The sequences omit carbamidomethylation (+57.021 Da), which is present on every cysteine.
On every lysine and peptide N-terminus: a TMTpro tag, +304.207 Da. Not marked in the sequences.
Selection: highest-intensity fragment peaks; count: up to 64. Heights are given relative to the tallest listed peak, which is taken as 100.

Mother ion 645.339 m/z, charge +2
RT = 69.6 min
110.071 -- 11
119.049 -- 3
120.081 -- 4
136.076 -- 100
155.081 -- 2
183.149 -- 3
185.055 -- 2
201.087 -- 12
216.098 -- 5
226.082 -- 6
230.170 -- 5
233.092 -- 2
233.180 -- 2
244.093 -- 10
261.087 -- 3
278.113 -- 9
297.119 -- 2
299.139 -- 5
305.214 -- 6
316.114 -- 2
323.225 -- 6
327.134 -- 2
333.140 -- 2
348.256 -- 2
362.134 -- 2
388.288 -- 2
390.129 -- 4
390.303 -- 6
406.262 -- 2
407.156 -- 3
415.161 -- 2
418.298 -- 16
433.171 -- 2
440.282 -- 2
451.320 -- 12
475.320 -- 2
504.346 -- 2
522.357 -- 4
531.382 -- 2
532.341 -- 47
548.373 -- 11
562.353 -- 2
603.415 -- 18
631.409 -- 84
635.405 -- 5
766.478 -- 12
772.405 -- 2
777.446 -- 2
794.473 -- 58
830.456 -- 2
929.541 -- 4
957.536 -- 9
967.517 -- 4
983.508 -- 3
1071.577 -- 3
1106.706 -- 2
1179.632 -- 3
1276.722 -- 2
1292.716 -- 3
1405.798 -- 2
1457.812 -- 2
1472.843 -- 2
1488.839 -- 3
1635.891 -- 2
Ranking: {"INVYYNEA": "98%"}
PTMs: only the fixed ones
Explained intensity: 77%
Bond coverage: 6 of 7
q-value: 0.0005
Specificity: one end was not made by the enzyme
Fragment annotation:
136.076,immonium Y
201.087,y2-H2O+
216.098,NE-CO internal
226.082,NE-H2O internal
244.093,NE internal
278.113,YN internal
299.139,YY-CO internal
305.214,tag ion
316.114,y3-NH3+
327.134,YY internal
333.140,y3+
390.303,a1+
407.156,YNE internal
418.298,b1+
504.346,a2+
532.341,b2+
603.415,a3+
631.409,b3+
766.478,a4+
777.446,b4-NH3+
794.473,b4+
929.541,a5+
957.536,b5+
1071.577,b6+

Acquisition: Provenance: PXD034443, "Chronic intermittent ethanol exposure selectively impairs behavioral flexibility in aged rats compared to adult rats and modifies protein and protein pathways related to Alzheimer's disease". Organism: Rattus norvegicus. Conditions of this sample: material: hippocampus; time: young adult (8 weeks old at start); tmt mix: ethanol gavage and water gavage rats; fraction: 24. The digesting enzyme was trypsin. The data come from Q Exactive HF.